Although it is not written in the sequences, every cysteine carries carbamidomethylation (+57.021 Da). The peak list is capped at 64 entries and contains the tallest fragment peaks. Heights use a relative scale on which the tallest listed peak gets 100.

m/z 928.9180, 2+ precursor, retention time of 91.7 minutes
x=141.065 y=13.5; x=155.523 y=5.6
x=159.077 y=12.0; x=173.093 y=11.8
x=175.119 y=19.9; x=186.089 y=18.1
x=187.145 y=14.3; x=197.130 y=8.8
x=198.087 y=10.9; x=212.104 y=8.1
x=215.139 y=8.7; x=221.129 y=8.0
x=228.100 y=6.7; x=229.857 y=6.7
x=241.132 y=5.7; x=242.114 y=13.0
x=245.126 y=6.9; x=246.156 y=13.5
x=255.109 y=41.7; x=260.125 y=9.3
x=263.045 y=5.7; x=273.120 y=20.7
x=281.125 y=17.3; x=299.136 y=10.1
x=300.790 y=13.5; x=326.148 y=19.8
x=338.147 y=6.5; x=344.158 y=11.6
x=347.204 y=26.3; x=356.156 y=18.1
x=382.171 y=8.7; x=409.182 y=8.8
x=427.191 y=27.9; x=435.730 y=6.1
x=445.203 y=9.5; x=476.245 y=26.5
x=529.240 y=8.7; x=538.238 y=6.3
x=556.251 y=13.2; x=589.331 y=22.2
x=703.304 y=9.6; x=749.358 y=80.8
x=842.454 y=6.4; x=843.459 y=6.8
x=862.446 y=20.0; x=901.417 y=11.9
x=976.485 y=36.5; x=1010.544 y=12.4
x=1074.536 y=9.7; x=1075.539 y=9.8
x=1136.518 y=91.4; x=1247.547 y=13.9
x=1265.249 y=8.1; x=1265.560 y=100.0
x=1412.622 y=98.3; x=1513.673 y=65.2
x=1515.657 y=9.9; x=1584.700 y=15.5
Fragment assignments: 175.119 (y1 +R); 246.156 (y2 +A); 347.204 (y3 +T); 476.245 (y4 +E); 589.331 (y5 +L); 749.358 (y6 +C); 862.446 (y7 +I); 976.485 (y8 +N); 1136.518 (y9 +C); 1265.560 (y10 +E); 1412.622 (y11 +F); 1513.673 (y12 +T); 1584.700 (y13 +A); 186.089 (b3 +GGA); 273.120 (b4 +S); 344.158 (b5 +A); 445.203 (b6 +T); 1247.547 (y10-H2O); 255.109 (b4-H2O); 326.148 (b5-H2O); 427.191 (b6-H2O); 703.304 (b8-H2O); 245.126 (a4); 141.065 (int AS-H2O); 159.077 (int AS); 173.093 (int AT); 242.114 (int SAT-H2O); 260.125 (int SAT)
What it could be:
1. GGASATFECNICLETAR | very strong
Precursor error: +1.2 ppm; Share of listed intensity explained: 75%; Bonds covered: 14 of 16; Observed mass: 1855.821 Da; Residues the ladder does not order: G1-A3

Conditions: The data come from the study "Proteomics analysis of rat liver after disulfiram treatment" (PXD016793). Source organism: Rattus norvegicus. The sample: strain: Sprague-Dawley; material: liver; treatment: none (standard diet alone); dose: 0 mg/kg body weight; medium: standard diet; time: 12 weeks. The proteins were cleaved with trypsin. Acquisition details: instrument Q Exactive, fragmentation HCD.